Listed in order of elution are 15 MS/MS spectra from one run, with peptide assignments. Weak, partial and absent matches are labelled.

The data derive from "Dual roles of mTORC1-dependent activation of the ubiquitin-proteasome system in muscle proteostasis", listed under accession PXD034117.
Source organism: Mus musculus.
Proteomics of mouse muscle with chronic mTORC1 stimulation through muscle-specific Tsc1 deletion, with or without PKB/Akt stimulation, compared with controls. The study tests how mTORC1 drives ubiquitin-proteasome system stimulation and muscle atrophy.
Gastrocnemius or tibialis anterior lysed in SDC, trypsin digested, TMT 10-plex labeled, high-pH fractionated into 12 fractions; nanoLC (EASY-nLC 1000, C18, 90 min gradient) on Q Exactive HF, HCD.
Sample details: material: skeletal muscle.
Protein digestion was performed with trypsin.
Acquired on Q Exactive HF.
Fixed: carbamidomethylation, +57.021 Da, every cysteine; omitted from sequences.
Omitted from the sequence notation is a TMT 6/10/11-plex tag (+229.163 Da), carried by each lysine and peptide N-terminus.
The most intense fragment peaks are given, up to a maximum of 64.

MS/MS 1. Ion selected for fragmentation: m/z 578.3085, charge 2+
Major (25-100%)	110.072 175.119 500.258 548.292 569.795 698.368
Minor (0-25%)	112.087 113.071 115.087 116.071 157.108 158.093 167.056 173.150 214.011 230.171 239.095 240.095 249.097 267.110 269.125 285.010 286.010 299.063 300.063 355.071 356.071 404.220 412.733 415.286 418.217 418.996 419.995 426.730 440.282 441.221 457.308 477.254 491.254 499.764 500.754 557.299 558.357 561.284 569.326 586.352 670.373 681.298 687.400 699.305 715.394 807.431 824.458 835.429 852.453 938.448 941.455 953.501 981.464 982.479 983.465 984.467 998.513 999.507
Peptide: AREEHER (98%)
Chemical formula: C44[13C]4H79N16[15N]O16 | Calculated monoisotopic mass: 1154.5995 Da | Bonds covered: 5 of 6 | Source protein: Hsc70-interacting protein (St13, Q99L47) | Taxon: Mus musculus | Residues the ladder does not order: A1-R2
Annotated peaks:
  175.119 y_1
  569.795 parent-NH3++
  110.072 immonium H
  698.368 b_4-NH3
  441.221 y_3
  230.171 intact tag
  112.087 immonium R-NH3
  715.394 b_4
  426.730 b_5++
  158.093 y_1-NH3
  491.254 b_6++
  267.110 internal EH
  835.429 b_5-NH3
  824.458 a_5
  687.400 a_4
  569.326 b_3-NH3
  457.308 b_2
  699.305 y_5
  586.352 b_3
  558.357 a_3
  157.108 y_1-H2O
  418.217 b_5-NH3++
  440.282 b_2-NH3
  249.097 internal EH-H2O
  681.298 y_5-H2O
  852.453 b_5

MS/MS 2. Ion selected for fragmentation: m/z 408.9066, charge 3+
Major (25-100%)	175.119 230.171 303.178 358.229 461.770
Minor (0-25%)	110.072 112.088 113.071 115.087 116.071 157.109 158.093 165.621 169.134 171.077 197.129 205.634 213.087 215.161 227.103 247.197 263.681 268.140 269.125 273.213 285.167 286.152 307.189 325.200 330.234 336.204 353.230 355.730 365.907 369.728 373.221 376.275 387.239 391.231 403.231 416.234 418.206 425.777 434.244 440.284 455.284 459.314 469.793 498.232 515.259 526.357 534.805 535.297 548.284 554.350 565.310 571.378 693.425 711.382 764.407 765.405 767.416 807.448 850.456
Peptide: QPVRPDQR (99%)
Chemical formula: C49[13C]4H90N17[15N]O15 | Calculated monoisotopic mass: 1223.6938 Da | Bonds covered: 7 of 7 | Source protein: Striated muscle-specific serine/threonine-protein kinase (Speg, Q62407) | Taxon: Mus musculus | Residues the ladder does not order: none
Annotated peaks:
  303.178 y_2
  358.229 b_1
  175.119 y_1
  230.171 intact tag
  461.770 b_6++
  112.088 immonium R-NH3
  515.259 y_4
  330.234 a_1
  286.152 y_2-NH3
  565.310 internal PVRPD
  169.134 internal PV-CO
  355.730 b_4++
  158.093 y_1-NH3
  285.167 y_2-H2O
  693.425 b_4-NH3
  554.350 b_3
  850.456 y_7-NH3
  498.232 y_4-NH3
  197.129 internal PV
  353.230 internal PVR
  157.109 y_1-H2O
  434.244 y_7++
  403.231 parent-NH3+++
  418.206 y_3
  455.284 b_2
  213.087 internal PD
  526.357 a_3

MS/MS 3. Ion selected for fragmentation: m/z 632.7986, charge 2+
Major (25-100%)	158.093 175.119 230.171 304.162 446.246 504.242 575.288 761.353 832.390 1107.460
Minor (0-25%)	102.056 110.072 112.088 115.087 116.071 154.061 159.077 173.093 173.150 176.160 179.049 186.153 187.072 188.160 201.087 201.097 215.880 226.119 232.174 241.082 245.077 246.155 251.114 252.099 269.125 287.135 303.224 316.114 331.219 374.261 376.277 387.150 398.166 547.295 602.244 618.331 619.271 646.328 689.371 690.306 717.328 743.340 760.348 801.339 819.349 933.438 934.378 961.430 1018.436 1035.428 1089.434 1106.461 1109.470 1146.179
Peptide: TDEADAEER (99%)
Chemical formula: C47[13C]4H82N13[15N]O23 | Calculated monoisotopic mass: 1263.5782 Da | Bonds covered: 8 of 8 | Source protein: Histone deacetylase 3 (Hdac3, O88895) | Taxon: Mus musculus | Residues the ladder does not order: none
Annotated peaks:
  175.119 y_1
  761.353 b_5
  504.242 y_4
  304.162 y_2
  230.171 intact tag
  446.246 b_2
  575.288 b_3
  158.093 y_1-NH3
  832.390 b_6
  819.349 y_7
  961.430 b_7
  690.306 y_6
  102.056 immonium E
  646.328 b_4
  287.135 y_2-NH3
  201.087 internal EA
  112.088 immonium R-NH3
  331.219 b_1
  547.295 a_3
  316.114 internal DEA
  303.224 a_1
  933.438 a_7
  618.331 a_4
  619.271 y_5
  934.378 y_8
  743.340 b_5-H2O
  245.077 internal DE
  801.339 y_7-H2O
  159.077 internal AD-CO
  387.150 internal EADA
  187.072 internal AD
  602.244 y_5-NH3
  173.093 internal EA-CO

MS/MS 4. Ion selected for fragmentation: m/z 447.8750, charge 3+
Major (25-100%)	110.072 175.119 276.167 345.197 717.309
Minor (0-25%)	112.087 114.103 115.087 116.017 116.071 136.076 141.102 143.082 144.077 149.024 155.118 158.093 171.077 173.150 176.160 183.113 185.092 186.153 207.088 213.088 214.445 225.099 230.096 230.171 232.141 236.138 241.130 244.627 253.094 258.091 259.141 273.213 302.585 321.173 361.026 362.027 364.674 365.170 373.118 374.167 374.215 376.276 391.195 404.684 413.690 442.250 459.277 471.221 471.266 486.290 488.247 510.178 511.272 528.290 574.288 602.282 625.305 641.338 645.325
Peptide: DPCDHPDTR (99%)
Chemical formula: C51[13C]4H85N16[15N]O20S | Calculated monoisotopic mass: 1340.5982 Da | Bonds covered: 8 of 8 | Source protein: UMP-CMP kinase 2, mitochondrial (Cmpk2, Q3U5Q7) | Taxon: Mus musculus | Residues the ladder does not order: none
Annotated peaks:
  110.072 immonium H
  276.167 y_2
  345.197 b_1
  717.309 b_4
  175.119 y_1
  230.171 intact tag
  488.247 y_4
  158.093 y_1-NH3
  391.195 y_3
  373.118 internal PCD
  259.141 y_2-NH3
  574.288 a_3
  625.305 y_5
  112.087 immonium R-NH3
  602.282 b_3
  213.088 internal PD
  442.250 b_2
  225.099 internal DH-CO
  471.221 y_4-NH3
  185.092 internal PD-CO
  244.627 y_4++
  258.091 internal PC
  510.178 internal PCDH
  253.094 internal DH
  230.096 internal PC-CO
  374.167 y_3-NH3

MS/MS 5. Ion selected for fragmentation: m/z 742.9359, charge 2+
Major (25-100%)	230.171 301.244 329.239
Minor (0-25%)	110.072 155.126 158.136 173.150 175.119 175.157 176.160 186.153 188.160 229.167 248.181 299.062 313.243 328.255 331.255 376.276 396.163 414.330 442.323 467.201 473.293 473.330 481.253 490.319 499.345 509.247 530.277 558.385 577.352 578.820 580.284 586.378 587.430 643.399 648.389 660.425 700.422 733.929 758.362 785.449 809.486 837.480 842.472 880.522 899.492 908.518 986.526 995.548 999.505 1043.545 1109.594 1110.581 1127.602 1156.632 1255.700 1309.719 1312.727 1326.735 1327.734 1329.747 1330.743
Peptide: VLGSGGHASNK (99%)
Chemical formula: C58[13C]8H111N17[15N]2O19 | Calculated monoisotopic mass: 1483.8513 Da | Bonds covered: 10 of 10 | Source protein: Ryanodine receptor 1 (Ryr1, E9PZQ0) | Taxon: Mus musculus | Residues the ladder does not order: none
Annotated peaks:
  230.171 intact tag
  329.239 b_1
  301.244 a_1
  577.352 y_3
  648.389 y_4
  837.480 b_7
  1043.545 y_9
  442.323 b_2
  376.276 y_1
  1156.632 y_10
  809.486 a_7
  700.422 b_6
  499.345 b_3
  490.319 y_2
  908.518 b_8
  586.378 b_4
  110.072 immonium H
  899.492 y_7
  643.399 b_5
  785.449 y_5
  986.526 y_8
  558.385 a_4
  1109.594 b_10
  842.472 y_6
  414.330 a_2
  995.548 b_9
  733.929 parent-H2O++
  880.522 a_8
  473.293 y_2-NH3
  578.820 y_10++

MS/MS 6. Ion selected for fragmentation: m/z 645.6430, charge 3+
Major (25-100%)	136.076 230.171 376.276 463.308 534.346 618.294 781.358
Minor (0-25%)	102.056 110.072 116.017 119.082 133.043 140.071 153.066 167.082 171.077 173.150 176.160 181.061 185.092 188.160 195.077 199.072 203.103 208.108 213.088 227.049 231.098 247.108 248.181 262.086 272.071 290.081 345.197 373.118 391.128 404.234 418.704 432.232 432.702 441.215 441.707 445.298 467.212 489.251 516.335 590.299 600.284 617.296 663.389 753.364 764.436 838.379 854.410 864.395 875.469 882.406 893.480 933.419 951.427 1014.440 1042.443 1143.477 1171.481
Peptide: DSGEYTCETEASK (99%)
Chemical formula: C74[13C]8H129N17[15N]2O32S | Calculated monoisotopic mass: 1933.8981 Da | Bonds covered: 12 of 12 | Source protein: Obscurin (Obscn, A2AAJ9) | Taxon: Mus musculus | Residues the ladder does not order: none
Annotated peaks:
  618.294 b_4
  534.346 y_3
  463.308 y_2
  136.076 immonium Y
  781.358 b_5
  230.171 intact tag
  376.276 y_1
  590.299 a_4
  864.395 b_6-H2O
  133.043 immonium C(cam)
  663.389 y_4
  882.406 b_6
  753.364 a_5
  102.056 immonium E
  489.251 b_3
  764.436 y_5
  373.118 internal TCE-H2O
  345.197 b_1
  262.086 internal TC
  854.410 a_6
  290.081 internal CE
  203.103 internal ET-CO
  432.232 b_2
  231.098 internal ET
  213.088 internal ET-H2O
  1014.440 a_7
  1042.443 b_7
  391.128 internal TCE
  875.469 y_6-H2O
  893.480 y_6
  1171.481 b_8
  516.335 y_3-H2O
  445.298 y_2-H2O
  272.071 internal CE-H2O
  1143.477 a_8
  404.234 a_2
  600.284 b_4-H2O

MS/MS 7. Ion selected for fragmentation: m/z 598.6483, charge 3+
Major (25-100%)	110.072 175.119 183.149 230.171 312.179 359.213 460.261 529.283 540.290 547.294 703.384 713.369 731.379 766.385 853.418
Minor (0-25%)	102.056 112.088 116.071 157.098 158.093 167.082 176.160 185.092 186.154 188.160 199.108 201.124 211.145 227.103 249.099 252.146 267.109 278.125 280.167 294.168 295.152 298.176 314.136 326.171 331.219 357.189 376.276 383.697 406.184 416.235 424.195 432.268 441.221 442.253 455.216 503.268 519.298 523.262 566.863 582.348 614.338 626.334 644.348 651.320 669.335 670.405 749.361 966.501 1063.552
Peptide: ETSPSPLSPEVEHR (99%)
Chemical formula: C74[13C]4H125N20[15N]O27 | Calculated monoisotopic mass: 1792.9158 Da | Bonds covered: 13 of 13 | Source protein: Cardiomyopathy-associated protein 5 (Cmya5, Q70KF4) | Taxon: Mus musculus | Residues the ladder does not order: none
Annotated peaks:
  547.294 b_3
  713.369 b_5-H2O
  731.379 b_5
  312.179 y_2
  766.385 y_6
  175.119 y_1
  230.171 intact tag
  110.072 immonium H
  703.384 a_5
  529.283 b_3-H2O
  853.418 y_7
  460.261 b_2
  540.290 y_4
  183.149 internal PL-CO
  359.213 b_1
  227.103 internal PE
  669.335 y_5
  519.298 a_3
  211.145 internal PL
  295.152 y_2-NH3
  199.108 internal PE-CO
  167.082 internal SP-H2O
  298.176 internal SPL
  441.221 y_3
  966.501 y_8
  331.219 a_1
  185.092 internal SP
  157.098 internal SP-CO
  326.171 internal PEV
  383.697 y_6++
  249.099 internal EH-H2O
  432.268 a_2
  267.109 internal EH
  158.093 y_1-NH3
  1063.552 y_9
  201.124 internal LS
  314.136 internal SPE
  644.348 b_4
  424.195 y_3-NH3
  651.320 y_5-H2O
  455.216 internal PEVE
  523.262 y_4-NH3
  749.361 y_6-NH3
  280.167 internal SPL-H2O
  294.168 y_2-H2O
  442.253 b_2-H2O
  112.088 immonium R-NH3
  102.056 immonium E
  626.334 b_4-H2O

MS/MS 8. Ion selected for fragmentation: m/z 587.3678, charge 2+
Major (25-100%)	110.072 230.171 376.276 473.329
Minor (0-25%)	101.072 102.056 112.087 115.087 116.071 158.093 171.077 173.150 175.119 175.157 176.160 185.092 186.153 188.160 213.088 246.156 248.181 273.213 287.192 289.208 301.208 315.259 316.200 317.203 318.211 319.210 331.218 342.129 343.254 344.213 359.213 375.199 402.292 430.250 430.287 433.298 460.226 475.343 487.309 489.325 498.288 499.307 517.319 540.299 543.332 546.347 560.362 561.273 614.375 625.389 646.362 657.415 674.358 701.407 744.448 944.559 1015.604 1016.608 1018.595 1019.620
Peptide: SLSPSPK (65%); SLSSPPK (10%)
Annotated peaks (first sequence):
  230.171 intact tag
  473.329 y_2
  376.276 y_1
  317.203 b_1
  657.415 y_4
  517.319 b_3
  430.287 b_2
  289.208 a_1
  744.448 y_5
  402.292 a_2
  489.325 a_3
  701.407 b_5
  614.375 b_4
  560.362 y_3
  543.332 y_3-NH3
  499.307 b_3-H2O

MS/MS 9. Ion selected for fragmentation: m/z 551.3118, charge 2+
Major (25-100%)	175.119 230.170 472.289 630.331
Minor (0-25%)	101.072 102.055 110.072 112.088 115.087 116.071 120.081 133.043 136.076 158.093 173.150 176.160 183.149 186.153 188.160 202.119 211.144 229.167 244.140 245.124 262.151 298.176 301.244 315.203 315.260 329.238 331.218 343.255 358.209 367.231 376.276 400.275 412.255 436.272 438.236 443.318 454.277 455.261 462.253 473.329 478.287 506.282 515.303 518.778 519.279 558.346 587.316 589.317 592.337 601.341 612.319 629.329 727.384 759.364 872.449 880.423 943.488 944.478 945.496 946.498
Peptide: LGDDPLSR (99%)
Chemical formula: C44[13C]4H81N12[15N]O16 | Calculated monoisotopic mass: 1100.6029 Da | Bonds covered: 7 of 7 | Source protein: Eukaryotic translation initiation factor 3 subunit A (Eif3a, P23116) | Taxon: Mus musculus | Residues the ladder does not order: none
Annotated peaks:
  472.289 y_4
  630.331 b_4
  230.170 intact tag
  175.119 y_1
  515.303 b_3
  183.149 internal PL-CO
  158.093 y_1-NH3
  455.261 y_4-NH3
  454.277 y_4-H2O
  245.124 y_2-NH3
  343.255 b_1
  315.260 a_1
  211.144 internal PL
  112.088 immonium R-NH3
  262.151 y_2
  727.384 b_5
  587.316 y_5
  400.275 b_2
  358.209 y_3-NH3
  298.176 internal PLS
  612.319 b_4-H2O
  244.140 y_2-H2O
  759.364 y_7

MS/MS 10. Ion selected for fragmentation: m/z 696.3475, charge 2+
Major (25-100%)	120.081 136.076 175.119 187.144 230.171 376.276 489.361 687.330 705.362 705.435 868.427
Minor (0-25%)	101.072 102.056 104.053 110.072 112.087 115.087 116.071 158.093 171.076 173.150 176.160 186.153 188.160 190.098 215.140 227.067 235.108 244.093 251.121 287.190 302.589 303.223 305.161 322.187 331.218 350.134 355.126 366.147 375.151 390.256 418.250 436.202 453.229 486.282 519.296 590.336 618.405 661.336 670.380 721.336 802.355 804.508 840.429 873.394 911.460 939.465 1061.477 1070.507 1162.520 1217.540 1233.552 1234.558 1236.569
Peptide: TSTADYAMFR (99%)
Chemical formula: C58[13C]4H95N14[15N]O19S | Calculated monoisotopic mass: 1390.6754 Da | Bonds covered: 9 of 9 | Source protein: Fibrinogen gamma chain (Fgg, Q8VCM7) | Taxon: Mus musculus | Residues the ladder does not order: none
Annotated peaks:
  230.171 intact tag
  705.362 b_5
  687.330 y_5
  175.119 y_1
  868.427 b_6
  136.076 immonium Y
  120.081 immonium F
  939.465 b_7
  305.161 y_2-NH3
  158.093 y_1-NH3
  331.218 b_1
  303.223 a_1
  104.053 immonium M
  1061.477 y_9
  436.202 y_3-NH3
  519.296 b_3
  350.134 internal ADY
  112.087 immonium R-NH3
  235.108 internal YA
  590.336 b_4
  322.187 y_2
  418.250 b_2
  366.147 internal YAM
  840.429 a_6
  1070.507 b_8
  453.229 y_3
  390.256 a_2
  375.151 internal STAD
  873.394 y_7
  802.355 y_6

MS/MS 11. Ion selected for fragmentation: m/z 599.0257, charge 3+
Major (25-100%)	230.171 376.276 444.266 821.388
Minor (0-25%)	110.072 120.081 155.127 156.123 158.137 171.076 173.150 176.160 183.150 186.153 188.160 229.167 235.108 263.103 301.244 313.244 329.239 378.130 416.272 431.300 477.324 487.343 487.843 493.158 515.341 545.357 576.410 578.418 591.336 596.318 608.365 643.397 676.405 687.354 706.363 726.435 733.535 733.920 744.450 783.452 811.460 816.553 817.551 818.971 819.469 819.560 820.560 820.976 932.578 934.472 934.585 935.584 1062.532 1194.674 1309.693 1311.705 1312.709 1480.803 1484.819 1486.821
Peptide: VDFDDIQKK (99%)
Chemical formula: C73[13C]12H138N15[15N]3O23 | Calculated monoisotopic mass: 1794.0496 Da | Bonds covered: 8 of 8 | Source protein: Troponin T, fast skeletal muscle (Tnnt3, Q9QZ47) | Taxon: Mus musculus | Residues the ladder does not order: none
Annotated peaks:
  230.171 intact tag
  821.388 b_5
  444.266 b_2
  376.276 y_1
  487.843 y_4++
  706.363 b_4
  301.244 a_1
  329.239 b_1
  545.357 y_5++
  934.472 b_6
  120.081 immonium F
  676.405 y_7++
  591.336 b_3
  733.920 y_8++
  1062.532 b_7
  493.158 internal DFDD
  431.300 y_3++
  733.535 y_2
  378.130 internal DFD
  416.272 a_2

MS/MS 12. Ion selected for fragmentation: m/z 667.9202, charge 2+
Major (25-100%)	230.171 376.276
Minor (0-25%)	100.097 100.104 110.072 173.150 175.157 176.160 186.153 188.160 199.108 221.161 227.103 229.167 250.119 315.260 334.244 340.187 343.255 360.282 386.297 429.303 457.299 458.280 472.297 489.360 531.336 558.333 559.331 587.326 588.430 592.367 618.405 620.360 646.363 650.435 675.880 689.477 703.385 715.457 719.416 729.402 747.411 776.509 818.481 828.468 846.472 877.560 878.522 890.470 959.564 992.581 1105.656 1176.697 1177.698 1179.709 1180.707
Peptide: LDTSTVLK (99%)
Chemical formula: C54[13C]8H109N11[15N]2O18 | Calculated monoisotopic mass: 1333.8223 Da | Bonds covered: 7 of 7 | Source protein: Collagen alpha-1(XII) chain (Col12a1, Q60847) | Taxon: Mus musculus | Residues the ladder does not order: none
Annotated peaks:
  230.171 intact tag
  376.276 y_1
  489.360 y_2
  343.255 b_1
  315.260 a_1
  458.280 b_2
  747.411 b_5
  846.472 b_6
  646.363 b_4
  992.581 y_7
  729.402 b_5-H2O
  959.564 b_7
  818.481 a_6
  877.560 y_6
  719.416 a_5
  588.430 y_3
  559.331 b_3
  776.509 y_5
  689.477 y_4
  828.468 b_6-H2O
  531.336 a_3
Probably co-isolated: INYPEIK [z=2] - b_2 457.299, y_3 618.405, b_3 620.360, y_4 715.457, y_5 878.522

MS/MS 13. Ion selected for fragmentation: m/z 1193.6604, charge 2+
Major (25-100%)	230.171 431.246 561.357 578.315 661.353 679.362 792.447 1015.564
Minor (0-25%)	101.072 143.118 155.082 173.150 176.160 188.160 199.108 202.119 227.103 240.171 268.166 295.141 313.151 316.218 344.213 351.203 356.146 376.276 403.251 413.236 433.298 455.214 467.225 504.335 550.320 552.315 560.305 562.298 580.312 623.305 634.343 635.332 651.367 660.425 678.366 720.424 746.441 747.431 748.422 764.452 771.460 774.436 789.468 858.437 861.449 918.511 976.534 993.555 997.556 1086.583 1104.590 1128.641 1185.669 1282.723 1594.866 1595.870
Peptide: NSFTIPSQPGIPEEVGAGK (99%)
Chemical formula: C101[13C]8H174N24[15N]2O33 | Calculated monoisotopic mass: 2385.2946 Da | Bonds covered: 17 of 18 | Source protein: Titin (Ttn, A2ASS6) | Taxon: Mus musculus | Residues the ladder does not order: P6-S7
Annotated peaks:
  679.362 b_4
  1015.564 y_8
  578.315 b_3
  230.171 intact tag
  792.447 b_5
  561.357 y_4
  661.353 b_4-H2O
  431.246 b_2
  764.452 a_5
  433.298 y_2
  651.367 a_4
  344.213 b_1
  660.425 y_5
  550.320 a_3
  774.436 b_5-H2O
  1282.723 y_11
  376.276 y_1
  356.146 internal PEE
  789.468 y_6
  295.141 internal PSQ-H2O
  403.251 a_2
  504.335 y_3
  313.151 internal PSQ
  227.103 internal PE
  560.305 b_3-H2O
  316.218 a_1
  455.214 internal PEEV
  580.312 internal PSQPGI
  1595.870 y_14 isotope
  976.534 b_7
  155.082 internal PG
  101.072 immonium Q
  1104.590 b_8
  467.225 internal PSQPG
  1594.866 y_14
  997.556 y_8-H2O
  268.166 internal PGI
  771.460 y_6-H2O
  623.305 internal PGIPEE
  1185.669 y_10
  1128.641 y_9
  199.108 internal PE-CO
  413.236 b_2-H2O
  1086.583 b_8-H2O
  918.511 y_7

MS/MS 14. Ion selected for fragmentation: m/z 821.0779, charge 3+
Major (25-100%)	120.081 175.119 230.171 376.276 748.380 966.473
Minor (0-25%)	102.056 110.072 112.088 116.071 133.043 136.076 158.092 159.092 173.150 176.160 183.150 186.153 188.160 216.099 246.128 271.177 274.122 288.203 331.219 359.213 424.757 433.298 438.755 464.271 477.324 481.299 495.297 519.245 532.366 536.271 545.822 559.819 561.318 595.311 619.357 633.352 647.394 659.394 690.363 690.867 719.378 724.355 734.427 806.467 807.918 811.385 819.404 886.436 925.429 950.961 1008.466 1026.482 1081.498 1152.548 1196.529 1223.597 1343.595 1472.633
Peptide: ECKIEFDDFEECLLR (99%)
Chemical formula: C102[13C]8H171N23[15N]2O34S2 | Calculated monoisotopic mass: 2460.2071 Da | Bonds covered: 13 of 14 | Source protein: NADH dehydrogenase [ubiquinone] iron-sulfur protein 5 (Ndufs5, Q99LY9) | Taxon: Mus musculus | Residues the ladder does not order: C12-L13
Annotated peaks:
  230.171 intact tag
  748.380 b_8++
  175.119 y_1
  966.473 y_7
  120.081 immonium F
  1081.498 y_8
  561.318 y_4
  690.867 b_7++
  359.213 b_1
  886.436 b_10++
  559.819 b_5++
  690.363 y_5
  133.043 immonium C(cam)
  331.219 a_1
  158.092 y_1-NH3
  1343.595 y_10
  495.297 b_4++
  102.056 immonium E
  288.203 y_2
  438.755 b_3++
  950.961 b_11++
  246.128 internal CL-CO
  1472.633 y_11
  271.177 y_2-NH3
  519.245 b_2
  1196.529 y_9
  274.122 internal CL
  819.404 y_6
  633.352 b_6++
  112.088 immonium R-NH3

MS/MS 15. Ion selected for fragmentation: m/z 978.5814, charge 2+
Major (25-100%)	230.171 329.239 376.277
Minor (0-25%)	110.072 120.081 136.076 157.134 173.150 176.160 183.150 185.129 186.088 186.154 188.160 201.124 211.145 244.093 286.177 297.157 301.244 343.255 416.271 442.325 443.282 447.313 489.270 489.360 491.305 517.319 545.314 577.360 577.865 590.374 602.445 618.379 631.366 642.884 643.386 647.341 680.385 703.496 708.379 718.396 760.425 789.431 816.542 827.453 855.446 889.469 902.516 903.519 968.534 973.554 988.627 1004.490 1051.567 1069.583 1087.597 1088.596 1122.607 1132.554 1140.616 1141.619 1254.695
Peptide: VSEYFLTALIVDK (99%)
Chemical formula: C87[13C]8H152N16[15N]2O25 | Calculated monoisotopic mass: 1955.1385 Da | Bonds covered: 11 of 12 | Source protein: Cadherin-5 (Cdh5, P55284) | Taxon: Mus musculus | Residues the ladder does not order: none
Annotated peaks:
  230.171 intact tag
  376.277 y_1
  329.239 b_1
  545.314 b_3
  301.244 a_1
  708.379 b_4
  855.446 b_5
  120.081 immonium F
  416.271 b_2
  517.319 a_3
  968.534 b_6
  680.385 a_4
  491.305 y_2
  827.453 a_5
  590.374 y_3
  1069.583 b_7
  1122.607 b_8-H2O
  185.129 internal AL
  136.076 immonium Y
  816.542 y_5
  1141.619 b_8 isotope
  1051.567 b_7-H2O
  1140.616 b_8
  157.134 internal AL-CO
  286.177 internal LTA
  988.627 y_7